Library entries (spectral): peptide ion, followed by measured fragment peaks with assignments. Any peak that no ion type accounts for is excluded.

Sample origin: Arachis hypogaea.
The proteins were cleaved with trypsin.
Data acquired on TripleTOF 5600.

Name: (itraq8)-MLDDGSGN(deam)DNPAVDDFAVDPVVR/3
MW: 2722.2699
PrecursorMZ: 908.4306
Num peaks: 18
158.095 18 y1-NH3
175.120 31 y1
257.162 24 y2-NH3
436.260 20 b1
470.316 100 y4
585.347 18 y5
664.352 35 b3
684.401 16 y6
755.430 24 y7
779.394 18 b4
836.419 13 b5
902.509 32 y8
923.427 21 b6
1095.490 13 b8
1132.582 37 y10
1210.528 13 b9
1231.621 22 y11
1324.556 38 b10
Confidence in the match: probable, 95%

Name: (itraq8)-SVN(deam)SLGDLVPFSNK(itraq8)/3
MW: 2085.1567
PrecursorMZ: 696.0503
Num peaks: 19
286.139 22 LGD internal
392.245 36 b1
451.323 33 y1
463.319 15 a2
473.296 19 b2-H2O
491.316 46 b2
565.352 30 y2
606.347 35 b3
635.364 11 y3-NH3
652.389 90 y3
675.359 17 b4-H2O
693.371 42 b4
799.461 24 y4
806.462 11 b5
879.485 15 y5-NH3
896.516 89 y5
978.507 100 b7
1091.588 11 b8
1190.663 47 b9
Confidence in the match: confident, 99%

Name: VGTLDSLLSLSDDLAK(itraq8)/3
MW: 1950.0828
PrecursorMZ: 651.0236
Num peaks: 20
157.098 8 b2
240.137 9 b3-H2O
258.144 9 b3
305.211 10 intact tag
387.185 6 GTLD internal
429.235 9 LDSL internal
451.319 76 y1
468.243 10 b5-H2O
486.253 11 b5
522.351 100 y2
555.271 14 b6-H2O
573.292 7 b6
635.445 11 y3
668.351 10 b7-H2O
781.434 8 b8-H2O
799.443 4 b8
868.484 13 b9-H2O
952.519 13 y6
981.567 3 b10-H2O
1316.676 4 b13
Confidence in the match: confident, 99%